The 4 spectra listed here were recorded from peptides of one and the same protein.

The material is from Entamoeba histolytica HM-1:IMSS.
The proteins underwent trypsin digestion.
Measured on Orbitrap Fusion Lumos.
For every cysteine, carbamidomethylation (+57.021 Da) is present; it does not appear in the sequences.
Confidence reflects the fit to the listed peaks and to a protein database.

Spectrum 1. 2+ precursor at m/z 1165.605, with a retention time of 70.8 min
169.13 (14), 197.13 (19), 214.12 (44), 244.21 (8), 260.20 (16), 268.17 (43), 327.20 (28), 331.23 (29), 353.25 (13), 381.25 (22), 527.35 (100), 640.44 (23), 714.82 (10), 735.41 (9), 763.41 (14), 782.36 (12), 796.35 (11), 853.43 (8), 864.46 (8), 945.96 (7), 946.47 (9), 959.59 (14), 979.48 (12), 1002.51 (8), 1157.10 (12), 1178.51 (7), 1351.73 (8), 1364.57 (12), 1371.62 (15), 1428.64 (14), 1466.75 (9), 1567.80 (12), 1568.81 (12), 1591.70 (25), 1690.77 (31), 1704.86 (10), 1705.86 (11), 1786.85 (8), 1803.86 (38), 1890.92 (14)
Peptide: VNIIGEHTDYNDGYVLPVAIK
Probability: 99%
Fragment annotation: 169.13 int. PV-28 | 197.13 int. PV | 214.12 b2 | 260.20 y2 | 268.17 int. PVA | 327.20 b3 | 331.23 y3 | 381.25 int. LPVA | 527.35 y5 | 640.44 y6 | 714.82 b13^2 | 735.41 a7 | 763.41 b7 | 796.35 b14^2 | 864.46 b8 | 945.96 y17^2 | 946.47 y17^2 iso1 | 959.59 y9 | 979.48 b9 | 1002.51 y18^2 | 1157.10 precursor-17^2 | 1351.73 y12 | 1371.62 b12 | 1428.64 b13 | 1466.75 y13 | 1567.80 y14 | 1568.81 y14 iso1 | 1591.70 b14 | 1690.77 b15 | 1704.86 y15 | 1705.86 y15 iso1 | 1803.86 b16 | 1890.92 y17

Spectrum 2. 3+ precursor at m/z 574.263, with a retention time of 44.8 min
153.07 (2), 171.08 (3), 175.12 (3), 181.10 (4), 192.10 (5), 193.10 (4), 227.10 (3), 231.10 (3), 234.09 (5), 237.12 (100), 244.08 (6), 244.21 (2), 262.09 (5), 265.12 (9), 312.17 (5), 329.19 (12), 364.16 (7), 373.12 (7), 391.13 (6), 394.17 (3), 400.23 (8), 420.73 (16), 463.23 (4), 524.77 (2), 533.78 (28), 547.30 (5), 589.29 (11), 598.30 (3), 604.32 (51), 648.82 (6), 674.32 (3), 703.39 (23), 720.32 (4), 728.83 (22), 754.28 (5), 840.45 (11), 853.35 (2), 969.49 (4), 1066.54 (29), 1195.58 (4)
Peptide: TYCTEPEHVGFAPGR
Probability: 99%
Fragment annotation: 175.12 y1 | 227.10 int. EP | 231.10 int. TE | 234.09 int. CT-28 | 237.12 a2 | 244.08 int. CT-18 | 262.09 int. CT | 265.12 b2 | 312.17 y3-17 | 329.19 y3 | 364.16 int. PEH | 373.12 int. CTE-18 | 391.13 int. CTE | 400.23 y4 | 420.73 y8^2 | 463.23 int. PEHV | 524.77 y10-18^2 | 533.78 y10^2 | 547.30 y5 | 589.29 y11-18^2 | 598.30 y11^2 | 604.32 y6 | 648.82 y12^2 | 703.39 y7 | 720.32 y13-17^2 | 728.83 y13^2 | 840.45 y8 | 969.49 y9 | 1066.54 y10 | 1195.58 y11

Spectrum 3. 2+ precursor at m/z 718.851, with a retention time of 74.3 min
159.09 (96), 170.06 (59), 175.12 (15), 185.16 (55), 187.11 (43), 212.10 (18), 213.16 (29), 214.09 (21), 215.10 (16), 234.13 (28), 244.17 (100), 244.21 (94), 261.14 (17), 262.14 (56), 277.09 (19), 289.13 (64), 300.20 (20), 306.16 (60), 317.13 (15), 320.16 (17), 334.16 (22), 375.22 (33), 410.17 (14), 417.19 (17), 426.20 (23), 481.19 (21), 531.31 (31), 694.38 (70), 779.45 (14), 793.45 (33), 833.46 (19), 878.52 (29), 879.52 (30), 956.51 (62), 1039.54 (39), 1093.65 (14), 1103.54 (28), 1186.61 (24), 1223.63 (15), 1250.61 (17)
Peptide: WFM(ox)YVYGVIDK
Probability: 99%
Fragment annotation: 159.09 imm(W) | 262.14 y2 | 306.16 a2 | 320.16 int. VYG | 334.16 b2 | 375.22 y3 | 410.17 int. M(ox)YV | 417.19 b3-64 | 481.19 b3 | 531.31 y5 | 694.38 y6 | 793.45 y7 | 956.51 y8 | 1039.54 y9-64 | 1103.54 y9 | 1186.61 y10-64 | 1250.61 y10

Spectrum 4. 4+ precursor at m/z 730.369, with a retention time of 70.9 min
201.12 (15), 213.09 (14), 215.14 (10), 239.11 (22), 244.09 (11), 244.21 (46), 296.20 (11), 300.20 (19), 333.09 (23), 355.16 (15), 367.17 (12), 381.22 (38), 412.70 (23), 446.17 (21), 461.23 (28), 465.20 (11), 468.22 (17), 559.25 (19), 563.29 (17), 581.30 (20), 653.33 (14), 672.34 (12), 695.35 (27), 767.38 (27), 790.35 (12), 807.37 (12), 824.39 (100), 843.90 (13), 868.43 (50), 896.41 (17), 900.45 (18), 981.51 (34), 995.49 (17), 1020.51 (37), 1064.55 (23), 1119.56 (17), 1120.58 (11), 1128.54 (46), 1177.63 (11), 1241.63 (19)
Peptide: THQTINEPVVLGDCLIM(ox)ITNSNAPHK
Probability: 99%
Fragment annotation: 215.14 int. TI | 239.11 b2 | 244.09 int. NE | 296.20 int. PVV | 333.09 int. GDC | 367.17 b3 | 381.22 y3 | 412.70 b7^2 | 446.17 int. LGDC | 461.23 b8^2 | 468.22 b4 | 563.29 b5-18 | 581.30 b5 | 653.33 y6 | 695.35 b6 | 767.38 y7 | 807.37 b7-17 | 824.39 b7 | 843.90 y15^2 | 868.43 y8 | 900.45 y16^2 | 981.51 y9 | 1020.51 b9 | 1064.55 y10-64 | 1128.54 y10 | 1177.63 y11-64 | 1241.63 y11

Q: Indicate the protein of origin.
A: Galactokinase, putative (EHI_094100, C4LYJ7).

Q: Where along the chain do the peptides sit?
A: TYCTEPEHVGFAPGR (14-28), VNIIGEHTDYNDGYVLPVAIK (29-49), WFMYVYGVIDK (95-105), THQTINEPVVLGDCLIMITNSNAPHK (197-222).

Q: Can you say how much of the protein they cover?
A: 73 of 389 residues covered (19%).